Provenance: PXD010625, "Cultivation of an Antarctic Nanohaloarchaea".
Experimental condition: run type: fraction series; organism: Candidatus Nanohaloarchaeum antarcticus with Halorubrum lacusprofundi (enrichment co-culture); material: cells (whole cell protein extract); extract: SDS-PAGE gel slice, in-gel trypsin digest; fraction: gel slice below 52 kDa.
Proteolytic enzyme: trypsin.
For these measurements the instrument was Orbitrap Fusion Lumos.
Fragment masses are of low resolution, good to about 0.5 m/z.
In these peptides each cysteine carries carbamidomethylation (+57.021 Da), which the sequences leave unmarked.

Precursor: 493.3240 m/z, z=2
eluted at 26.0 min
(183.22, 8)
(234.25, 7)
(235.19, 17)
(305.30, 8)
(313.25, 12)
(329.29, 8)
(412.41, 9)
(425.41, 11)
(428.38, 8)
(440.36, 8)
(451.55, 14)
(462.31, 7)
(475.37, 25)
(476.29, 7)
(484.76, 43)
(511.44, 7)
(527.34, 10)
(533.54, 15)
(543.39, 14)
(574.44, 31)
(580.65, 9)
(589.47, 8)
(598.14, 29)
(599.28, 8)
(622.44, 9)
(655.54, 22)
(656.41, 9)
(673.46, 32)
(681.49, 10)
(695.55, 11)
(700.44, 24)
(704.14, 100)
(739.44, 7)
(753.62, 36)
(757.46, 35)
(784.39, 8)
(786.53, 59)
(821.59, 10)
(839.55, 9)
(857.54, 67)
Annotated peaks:
* 857.54 = y9
* 786.53 = y8
* 484.76 = precursor-H2O^2+
* 673.46 = y7
* 574.44 = y6
* 475.37 = y5
* 313.25 = b3
* 821.59 = b9-H2O
* 681.49 = b7
* 839.55 = b9
* 412.41 = b4
* 305.30 = y3
* 183.22 = b2-NH3
* 511.44 = b5
* 234.25 = y2
* 476.29 = y5 13C
Match: KALVVGIASK - 99%
Mods: none
Elemental formula: C45H84N12O12
Error: +0.3 ppm
Explained intensity: 45%
Bond coverage: 8 of 9
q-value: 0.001
Measured neutral mass: 984.633 Da